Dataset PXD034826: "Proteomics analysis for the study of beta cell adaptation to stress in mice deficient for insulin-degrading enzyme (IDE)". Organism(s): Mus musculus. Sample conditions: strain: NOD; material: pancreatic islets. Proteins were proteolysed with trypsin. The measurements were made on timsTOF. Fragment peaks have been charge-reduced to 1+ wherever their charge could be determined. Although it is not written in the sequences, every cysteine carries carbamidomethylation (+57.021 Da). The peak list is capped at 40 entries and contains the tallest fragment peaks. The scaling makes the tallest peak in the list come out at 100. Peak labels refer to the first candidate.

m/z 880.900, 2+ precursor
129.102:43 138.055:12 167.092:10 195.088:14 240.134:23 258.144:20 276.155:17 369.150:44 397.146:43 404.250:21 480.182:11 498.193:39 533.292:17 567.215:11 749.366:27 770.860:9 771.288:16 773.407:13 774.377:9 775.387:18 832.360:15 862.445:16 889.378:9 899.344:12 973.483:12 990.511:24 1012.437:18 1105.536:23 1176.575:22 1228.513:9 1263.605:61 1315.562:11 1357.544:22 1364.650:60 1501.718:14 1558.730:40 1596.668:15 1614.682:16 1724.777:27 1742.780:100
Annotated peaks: y2 at 276.155; y3 at 404.250; y4 at 533.292; y6 at 749.366; y7 at 862.445; y8 at 990.511; y9 at 1105.536; y10 at 1176.575; y11 at 1263.605; y12 at 1364.650; y13 at 1501.718; y14 at 1558.730; b4 at 397.146; b5 at 498.193; b8 at 771.288; b9 at 899.344; b10 at 1012.437; b12 at 1228.513; b13 at 1357.544; b15 at 1614.682; y1-H2O at 129.102; y2-H2O at 258.144; y8-NH3 at 973.483; y14-H2O²⁺ at 770.860; b5-H2O at 480.182; b6-H2O at 567.215; b15-H2O at 1596.668; a4 at 369.150; internal GH-CO at 167.092; internal GH at 195.088
First choice: SN[Deamidated]GHTSADQLSEEKEK 95%
Mods: deamidation on N2; Elemental formula: C70H113N21O32; Calculated mass: 1759.7861 Da; Intensity explained: 75%; Bond coverage: 13 of 15; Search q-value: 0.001; Taxon: Mus musculus; Observed mass: 1759.785 Da